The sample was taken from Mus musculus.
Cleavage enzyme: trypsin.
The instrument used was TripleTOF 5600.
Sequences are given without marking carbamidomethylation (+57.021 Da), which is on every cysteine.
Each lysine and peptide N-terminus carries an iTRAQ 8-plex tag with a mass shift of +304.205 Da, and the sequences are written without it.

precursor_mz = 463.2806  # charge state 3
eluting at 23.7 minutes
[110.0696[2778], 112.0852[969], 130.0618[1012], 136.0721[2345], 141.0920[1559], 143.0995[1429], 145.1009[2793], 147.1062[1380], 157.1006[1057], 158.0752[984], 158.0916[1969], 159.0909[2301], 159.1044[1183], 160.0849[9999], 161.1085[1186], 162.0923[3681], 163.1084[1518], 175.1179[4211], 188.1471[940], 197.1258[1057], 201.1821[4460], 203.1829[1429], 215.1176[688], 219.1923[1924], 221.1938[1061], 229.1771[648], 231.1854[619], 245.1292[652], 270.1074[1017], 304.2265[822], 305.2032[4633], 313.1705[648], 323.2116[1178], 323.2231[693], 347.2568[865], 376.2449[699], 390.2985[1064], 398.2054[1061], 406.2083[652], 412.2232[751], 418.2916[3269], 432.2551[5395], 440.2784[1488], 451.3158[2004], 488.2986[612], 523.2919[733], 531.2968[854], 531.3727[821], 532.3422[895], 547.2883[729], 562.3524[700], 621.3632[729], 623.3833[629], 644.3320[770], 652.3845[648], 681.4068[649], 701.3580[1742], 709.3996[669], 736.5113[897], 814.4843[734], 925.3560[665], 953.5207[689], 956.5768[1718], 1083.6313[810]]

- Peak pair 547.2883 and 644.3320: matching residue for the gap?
  They sit 97.0437 apart, and that matches proline (P) (residue mass 97.0528).

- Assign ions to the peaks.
  175.1179 -> y1; 432.2551 -> y4; 547.2883 -> y5; 644.3320 -> y6; 701.3580 -> y7; 418.2916 -> b1; 531.3727 -> b2; 956.5768 -> b6; 158.0916 -> y1-17; 245.1292 -> y2-17; 953.5207 -> y9-17; 390.2985 -> a1; 270.1074 -> GPD internal; 112.0852 -> imm R-17

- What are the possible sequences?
  ILRGPDGLSR
Conf.: near certain, 99%
Other contenders: none in contention

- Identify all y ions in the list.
  y1, y4, y5, y6 and y7.

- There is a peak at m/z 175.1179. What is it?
  You are looking at y1 at m/z 175.1179, which corresponds to the last residue (R), charge 1+.

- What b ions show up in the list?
  b1, b2 and b6.

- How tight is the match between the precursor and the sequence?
  The mass error is -3.6 ppm, as the calculated m/z is 463.2823.